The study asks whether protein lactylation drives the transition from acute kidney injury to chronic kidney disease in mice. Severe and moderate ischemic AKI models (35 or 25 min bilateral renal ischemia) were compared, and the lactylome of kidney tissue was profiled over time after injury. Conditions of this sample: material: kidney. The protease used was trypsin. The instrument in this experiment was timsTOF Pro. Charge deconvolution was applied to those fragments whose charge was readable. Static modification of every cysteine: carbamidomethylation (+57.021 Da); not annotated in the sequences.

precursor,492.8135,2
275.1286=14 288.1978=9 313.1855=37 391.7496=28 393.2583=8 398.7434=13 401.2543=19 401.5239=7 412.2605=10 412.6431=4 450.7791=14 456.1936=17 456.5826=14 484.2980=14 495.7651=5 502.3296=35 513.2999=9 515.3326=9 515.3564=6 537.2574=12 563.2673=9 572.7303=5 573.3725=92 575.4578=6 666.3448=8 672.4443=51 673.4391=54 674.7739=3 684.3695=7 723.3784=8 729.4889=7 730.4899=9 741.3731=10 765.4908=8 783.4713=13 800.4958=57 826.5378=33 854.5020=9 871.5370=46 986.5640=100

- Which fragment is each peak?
  288.1978 = y2 +IR, 502.3296 = y3 +K(+86.04), 573.3725 = y4 +A, 672.4443 = y5 +V, 800.4958 = y6 +Q, 871.5370 = y7 +A, 313.1855 = b3 +IAQ, 412.2605 = b4 +V, 783.4713 = y6-NH3, 854.5020 = y7-NH3, 484.2980 = prec-NH3++, 513.2999 = internal QVAK(+86.04)

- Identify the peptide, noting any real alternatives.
  1. IAQVAK(+86.04)IR (90%)

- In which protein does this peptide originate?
  Erlin-1 (Erlin1, Q91X78), residues 223 to 230.

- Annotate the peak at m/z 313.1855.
  Ion: b3. m/z: 313.1855. Corresponds to the first 3 residues (IAQ), charge 1+.

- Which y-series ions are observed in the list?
  y2, y3, y4, y5, y6 and y7.

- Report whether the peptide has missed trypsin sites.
  No missed cleavages.